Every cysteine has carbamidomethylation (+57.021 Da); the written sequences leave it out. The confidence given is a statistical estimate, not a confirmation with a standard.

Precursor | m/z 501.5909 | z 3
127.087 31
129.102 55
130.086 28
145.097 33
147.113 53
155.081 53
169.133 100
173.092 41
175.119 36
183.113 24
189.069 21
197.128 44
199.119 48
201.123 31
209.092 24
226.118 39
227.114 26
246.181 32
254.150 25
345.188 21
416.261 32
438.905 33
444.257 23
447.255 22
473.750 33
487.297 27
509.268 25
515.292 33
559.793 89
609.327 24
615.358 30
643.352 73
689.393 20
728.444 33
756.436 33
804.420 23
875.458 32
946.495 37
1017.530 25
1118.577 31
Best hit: MGPVTAAADNKSNVK (very high)
Elemental formula: C62H107N19O22S
Calculated mass: 1501.7559 Da
Mass error: -3.3 ppm
Intensity explained: 42%
From protein: Ras-related protein Rab-1A (MGAL_10B072540, A0A8B6HND2)
Protein positions: 166-180
Peak annotations: y1 = 147.113; y2 = 246.181; y4 = 447.255; y6 = 689.393; y7 = 804.420; y8 = 875.458; y9 = 946.495; y9^2+ = 473.750; y10 = 1017.530; y10^2+ = 509.268; y11 = 1118.577; y11^2+ = 559.793; y12^2+ = 609.327; y13^3+ = 438.905; b2 = 189.069; y1-18 = 129.102; y1-17 = 130.086; GPV internal = 254.150

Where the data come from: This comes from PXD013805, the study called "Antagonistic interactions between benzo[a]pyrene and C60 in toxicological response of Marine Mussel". Material from Mytilus galloprovincialis was analysed. Digestive gland homogenised in RIPA buffer; 100 µg protein digested by FASP with trypsin, STAGE-tip cleanup; nano RSLC separation, positive ESI on Orbitrap Velos Pro, data-dependent top-10 CID, label-free. Conditions of this sample: material: digestive gland. Protein cleavage by trypsin. Data acquired on LTQ Orbitrap Velos.